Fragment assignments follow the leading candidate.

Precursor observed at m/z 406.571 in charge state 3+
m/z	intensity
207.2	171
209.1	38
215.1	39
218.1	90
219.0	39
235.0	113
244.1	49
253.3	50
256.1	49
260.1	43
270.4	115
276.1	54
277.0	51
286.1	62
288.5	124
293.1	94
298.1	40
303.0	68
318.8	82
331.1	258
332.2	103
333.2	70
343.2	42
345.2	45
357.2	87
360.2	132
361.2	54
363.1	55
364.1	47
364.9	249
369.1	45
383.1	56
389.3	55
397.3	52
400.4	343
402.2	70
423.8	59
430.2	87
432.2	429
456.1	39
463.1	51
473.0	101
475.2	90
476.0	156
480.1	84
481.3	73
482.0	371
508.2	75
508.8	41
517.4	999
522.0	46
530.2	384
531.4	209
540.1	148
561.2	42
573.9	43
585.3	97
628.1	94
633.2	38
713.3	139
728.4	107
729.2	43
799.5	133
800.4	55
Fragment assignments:
mz,ion
218.1,y2 +AK
475.2,y4 +RT
633.2,y6 +GT
517.4,y10^2
573.9,y11^2 +L
585.3,b6
293.1,b6^2
Possible peptides:
#1 ALKSNAGTRTAK [0.99]
Matched intensity: 20% | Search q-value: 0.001 | From protein: Uncharacterized oxidoreductase YrpG (yrpG, O05408) | Observed mass: 1216.691 Da | Order not fixed by the main ion series: K3-A6, G7-T8, R9-T10, A11-K12

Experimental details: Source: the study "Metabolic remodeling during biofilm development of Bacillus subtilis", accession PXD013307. Sample from Bacillus subtilis subsp. subtilis NCIB 3610 = ATCC 6051 = DSM 10. The sample: strain: NCIB 3610; material: pellicle biofilm cells; time: 32 h. Enzyme used for proteolysis: trypsin. Fragment ions were generated by HCD. Fragment masses are of low resolution, good to about 0.5 m/z.